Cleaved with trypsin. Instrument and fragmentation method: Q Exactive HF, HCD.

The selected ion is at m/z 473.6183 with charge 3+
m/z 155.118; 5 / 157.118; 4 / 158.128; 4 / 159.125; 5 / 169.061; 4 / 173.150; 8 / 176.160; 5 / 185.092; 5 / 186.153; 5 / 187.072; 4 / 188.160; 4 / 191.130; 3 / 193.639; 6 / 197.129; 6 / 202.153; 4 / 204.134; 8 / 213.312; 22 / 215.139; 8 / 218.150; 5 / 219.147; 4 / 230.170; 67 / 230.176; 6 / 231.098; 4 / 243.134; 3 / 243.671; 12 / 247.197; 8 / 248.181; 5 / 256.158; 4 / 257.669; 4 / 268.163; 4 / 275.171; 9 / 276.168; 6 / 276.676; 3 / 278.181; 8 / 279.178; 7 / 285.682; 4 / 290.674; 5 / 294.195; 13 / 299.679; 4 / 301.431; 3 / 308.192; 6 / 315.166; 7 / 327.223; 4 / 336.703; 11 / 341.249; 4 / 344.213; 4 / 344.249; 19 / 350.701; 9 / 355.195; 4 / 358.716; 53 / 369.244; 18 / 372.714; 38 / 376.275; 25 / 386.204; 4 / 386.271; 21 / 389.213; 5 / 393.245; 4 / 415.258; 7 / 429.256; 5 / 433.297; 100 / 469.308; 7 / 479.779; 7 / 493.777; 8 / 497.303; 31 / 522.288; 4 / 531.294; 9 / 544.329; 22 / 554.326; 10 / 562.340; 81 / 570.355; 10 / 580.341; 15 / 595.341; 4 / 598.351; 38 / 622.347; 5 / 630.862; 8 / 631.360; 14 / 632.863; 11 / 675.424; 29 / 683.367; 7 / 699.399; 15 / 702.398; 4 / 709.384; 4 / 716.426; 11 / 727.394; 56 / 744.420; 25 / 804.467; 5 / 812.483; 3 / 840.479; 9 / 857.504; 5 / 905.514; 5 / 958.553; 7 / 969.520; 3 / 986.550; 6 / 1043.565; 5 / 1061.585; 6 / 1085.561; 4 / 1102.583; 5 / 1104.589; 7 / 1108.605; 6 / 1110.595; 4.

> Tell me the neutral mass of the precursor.
1417.833 Da, calculated as (m/z − 1.00728) × 3.

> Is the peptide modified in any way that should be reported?
Yes, it bears a TMT 6/10/11-plex tag on the N-terminus and a TMT 6/10/11-plex tag on K8.

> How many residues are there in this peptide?
Residues: 8.

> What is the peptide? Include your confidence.
[+229.1629]-RQTEIEGK[+229.1629] - 99%

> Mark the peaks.
169.061 (internal EG-18) | 187.072 (internal EG) | 193.639 (b1^2) | 215.139 (internal EI-28) | 230.170 (intact tag) | 231.098 (internal TE) | 243.134 (internal EI) | 257.669 (b2^2) | 299.679 (b3-17^2) | 308.192 (b3^2) | 372.714 (b4^2) | 376.275 (y1) | 386.271 (b1) | 429.256 (b5^2) | 433.297 (y2) | 493.777 (b6^2) | 497.303 (b2-17) | 522.288 (b7^2) | 544.329 (y3-18) | 562.340 (y3) | 598.351 (b3-17) | 675.424 (y4) | 716.426 (a4) | 727.394 (b4-17) | 744.420 (b4) | 804.467 (y5) | 840.479 (b5-17) | 857.504 (b5) | 905.514 (y6) | 958.553 (a6) | 969.520 (b6-17) | 986.550 (b6) | 1043.565 (b7)

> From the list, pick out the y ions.
y1, y2, y3, y4, y5 and y6.

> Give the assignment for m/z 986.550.
The signal at m/z 986.550 corresponds to b6, namely the first 6 residues (RQTEIE), charge 1+.

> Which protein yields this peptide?
PALM2-AKAP2 fusion protein (Pakap, O54931), residues 20 to 27.